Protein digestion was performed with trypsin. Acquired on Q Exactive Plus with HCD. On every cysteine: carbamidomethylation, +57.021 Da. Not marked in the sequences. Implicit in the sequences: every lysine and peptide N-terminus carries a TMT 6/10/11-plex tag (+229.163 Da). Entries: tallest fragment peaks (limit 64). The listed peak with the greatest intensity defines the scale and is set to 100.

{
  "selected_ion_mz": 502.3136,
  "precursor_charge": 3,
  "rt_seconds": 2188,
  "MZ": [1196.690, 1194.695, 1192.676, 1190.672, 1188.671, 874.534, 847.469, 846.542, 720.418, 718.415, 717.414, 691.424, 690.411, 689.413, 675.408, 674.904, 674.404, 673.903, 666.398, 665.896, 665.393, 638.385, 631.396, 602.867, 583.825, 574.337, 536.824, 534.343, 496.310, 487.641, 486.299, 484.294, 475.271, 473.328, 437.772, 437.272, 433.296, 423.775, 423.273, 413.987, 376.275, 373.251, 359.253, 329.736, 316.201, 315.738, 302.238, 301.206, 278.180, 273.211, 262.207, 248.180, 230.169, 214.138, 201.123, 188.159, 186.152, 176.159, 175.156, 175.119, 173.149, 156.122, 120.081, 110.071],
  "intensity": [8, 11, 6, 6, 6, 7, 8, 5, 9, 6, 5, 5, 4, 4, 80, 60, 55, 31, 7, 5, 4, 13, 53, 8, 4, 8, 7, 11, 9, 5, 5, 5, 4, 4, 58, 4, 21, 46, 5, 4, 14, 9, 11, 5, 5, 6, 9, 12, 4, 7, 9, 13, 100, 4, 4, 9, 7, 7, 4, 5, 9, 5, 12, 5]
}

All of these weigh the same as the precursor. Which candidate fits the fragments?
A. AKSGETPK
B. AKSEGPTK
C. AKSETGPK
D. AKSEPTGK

Candidate D.

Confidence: 0.99
Peak annotations: whole tag 230.169 | a1 273.211 | b1 301.206 | y4²⁺ 316.201 | b2²⁺ 329.736 | b3²⁺ 373.251 | y1 376.275 | y2 433.296 | b4²⁺ 437.772 | b5²⁺ 486.299 | parent-H2O³⁺ 496.310 | y3 534.343 | b6²⁺ 536.824 | internal-KSE 574.337 | y7²⁺ 602.867 | y4 631.396 | a4 846.542 | y6 847.469 | b4 874.534